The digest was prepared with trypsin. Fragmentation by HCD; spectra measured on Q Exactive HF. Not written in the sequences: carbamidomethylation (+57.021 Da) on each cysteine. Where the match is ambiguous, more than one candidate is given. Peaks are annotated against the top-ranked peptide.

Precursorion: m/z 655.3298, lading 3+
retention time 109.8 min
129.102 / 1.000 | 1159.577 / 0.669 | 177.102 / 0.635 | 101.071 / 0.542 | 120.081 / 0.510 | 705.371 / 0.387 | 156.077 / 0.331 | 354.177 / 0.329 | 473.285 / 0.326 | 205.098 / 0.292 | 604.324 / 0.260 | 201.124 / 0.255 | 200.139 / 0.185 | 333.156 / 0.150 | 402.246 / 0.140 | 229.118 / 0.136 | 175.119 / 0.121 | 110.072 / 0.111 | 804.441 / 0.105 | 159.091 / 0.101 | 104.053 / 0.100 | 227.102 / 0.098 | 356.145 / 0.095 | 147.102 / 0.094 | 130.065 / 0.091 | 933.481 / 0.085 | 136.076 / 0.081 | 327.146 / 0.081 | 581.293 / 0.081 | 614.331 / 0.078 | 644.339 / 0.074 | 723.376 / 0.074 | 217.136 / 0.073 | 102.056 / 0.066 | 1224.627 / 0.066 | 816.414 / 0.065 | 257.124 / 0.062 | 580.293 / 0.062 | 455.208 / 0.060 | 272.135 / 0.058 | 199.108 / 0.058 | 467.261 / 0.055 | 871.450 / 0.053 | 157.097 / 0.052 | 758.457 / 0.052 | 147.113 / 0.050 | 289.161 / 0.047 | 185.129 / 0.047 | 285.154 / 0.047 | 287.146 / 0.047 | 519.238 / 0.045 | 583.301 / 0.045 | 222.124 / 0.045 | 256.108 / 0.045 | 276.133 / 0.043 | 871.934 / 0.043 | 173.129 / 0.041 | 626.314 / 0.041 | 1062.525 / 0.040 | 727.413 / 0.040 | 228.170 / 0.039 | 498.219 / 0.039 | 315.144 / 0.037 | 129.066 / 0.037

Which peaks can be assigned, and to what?
  101.071 imm(Q)
  102.056 imm(E)
  104.053 imm(M)
  120.081 imm(F)
  159.091 imm(W)
  173.129 internal-VT-CO
  175.119 y1
  177.102 a2
  185.129 internal-AL
  199.108 internal-PE-CO
  200.139 internal-AK
  201.124 internal-VT
  205.098 b2
  227.102 internal-PE
  229.118 internal-EV
  272.135 y2-NH3
  276.133 internal-FQ
  289.161 y2
  315.144 b3-H2O
  333.156 b3
  356.145 internal-PEE
  402.246 y3
  473.285 y4
  519.238 b4
  580.293 y10(2+)
  604.324 y5
  644.339 y11(2+)
  705.371 y6
  723.376 y13(2+)
  804.441 y7
  816.414 y14(2+)
  871.934 y15-NH3(2+)
  933.481 y8
  1062.525 y9
  1159.577 y10

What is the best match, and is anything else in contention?
- GFQWSAKPEEVTMALNR (confident, 99%)

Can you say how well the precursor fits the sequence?
From the calculated m/z, 655.3280, an error of +2.7 ppm follows.